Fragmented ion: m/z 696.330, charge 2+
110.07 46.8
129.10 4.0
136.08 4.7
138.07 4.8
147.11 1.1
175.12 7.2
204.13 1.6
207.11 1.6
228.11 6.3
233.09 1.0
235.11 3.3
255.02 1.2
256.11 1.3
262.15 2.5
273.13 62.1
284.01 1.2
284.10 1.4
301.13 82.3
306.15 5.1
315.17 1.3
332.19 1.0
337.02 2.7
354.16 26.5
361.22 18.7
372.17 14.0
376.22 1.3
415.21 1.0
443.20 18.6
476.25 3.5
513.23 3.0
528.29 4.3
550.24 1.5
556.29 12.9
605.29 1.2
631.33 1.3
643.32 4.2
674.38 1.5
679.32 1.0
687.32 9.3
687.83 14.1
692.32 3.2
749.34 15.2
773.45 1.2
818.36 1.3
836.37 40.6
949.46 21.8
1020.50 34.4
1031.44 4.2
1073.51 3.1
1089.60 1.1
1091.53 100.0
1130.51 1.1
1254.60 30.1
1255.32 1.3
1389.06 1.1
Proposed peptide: HYAALSGSEDVSR
Chance of being right: 0.99
Modifications: none; Taxon: Homo sapiens; Observed mass: 1390.645 Da; Residues the ladder does not order: none
Identified fragments:
110.07 46.8 = immonium H
129.10 4.0 = ?
136.08 4.7 = immonium Y
138.07 4.8 = ?
147.11 1.1 = ?
175.12 7.2 = y1
204.13 1.6 = ?
207.11 1.6 = int. YA-28
228.11 6.3 = ?
233.09 1.0 = ?
235.11 3.3 = int. YA
255.02 1.2 = ?
256.11 1.3 = ?
262.15 2.5 = y2
273.13 62.1 = a2
284.01 1.2 = ?
284.10 1.4 = ?
301.13 82.3 = b2
306.15 5.1 = int. YAA
315.17 1.3 = ?
332.19 1.0 = ?
337.02 2.7 = ?
354.16 26.5 = b3-18
361.22 18.7 = y3
372.17 14.0 = b3
376.22 1.3 = ?
415.21 1.0 = a4
443.20 18.6 = b4
476.25 3.5 = y4
513.23 3.0 = ?
528.29 4.3 = a5
550.24 1.5 = ?
556.29 12.9 = b5
605.29 1.2 = y5
631.33 1.3 = ?
643.32 4.2 = b6
674.38 1.5 = ?
679.32 1.0 = ?
687.32 9.3 = precursor-18^2
687.83 14.1 = precursor-18^2+i
692.32 3.2 = y6
749.34 15.2 = y7
773.45 1.2 = ?
818.36 1.3 = y8-18
836.37 40.6 = y8
949.46 21.8 = y9
1020.50 34.4 = y10
1031.44 4.2 = b10
1073.51 3.1 = y11-18
1089.60 1.1 = ?
1091.53 100.0 = y11
1130.51 1.1 = b11
1254.60 30.1 = y12
1255.32 1.3 = ?
1389.06 1.1 = ?

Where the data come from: The sample was obtained from Homo sapiens. Fragmentation was done with HCD.